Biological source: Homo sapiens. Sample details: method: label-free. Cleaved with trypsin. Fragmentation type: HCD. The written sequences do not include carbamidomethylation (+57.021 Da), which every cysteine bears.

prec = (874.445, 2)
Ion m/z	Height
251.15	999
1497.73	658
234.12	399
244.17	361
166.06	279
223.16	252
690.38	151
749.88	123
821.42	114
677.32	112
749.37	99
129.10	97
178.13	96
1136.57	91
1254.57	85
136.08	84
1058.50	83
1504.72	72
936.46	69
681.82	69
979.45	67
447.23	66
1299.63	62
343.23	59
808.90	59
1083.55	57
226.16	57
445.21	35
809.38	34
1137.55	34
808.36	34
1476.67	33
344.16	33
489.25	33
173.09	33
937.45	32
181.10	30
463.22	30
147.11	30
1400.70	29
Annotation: y1-H2O 129.10 | imm(Y) 136.08 | y1 147.11 | a2 223.16 | y2-H2O 226.16 | y2 244.17 | b2 251.15 | y3 343.23 | PSYV internal 447.23 | PTYT internal 463.22 | PTYTVD internal 677.32 | y6 690.38 | y13++ 749.37 | y13++ isotope 749.88 | y14-H2O++ 808.90 | y14-NH3++ 809.38 | y7 821.42 | y8 936.46 | b9 1058.50 | y10 1136.57 | b10-H2O 1137.55 | y11 1299.63 | y13 1497.73 | b13 1504.72
Proposed peptide: LHPTYTVDMPSYVPK, 0.99
Modifications: none
Monoisotopic mass: 1746.8651 Da
Explained intensity: 74%
Protein match: Chromodomain-helicase-DNA-binding protein 7 (CHD7, Q9P2D1)
Precursor neutral mass: 1746.875 Da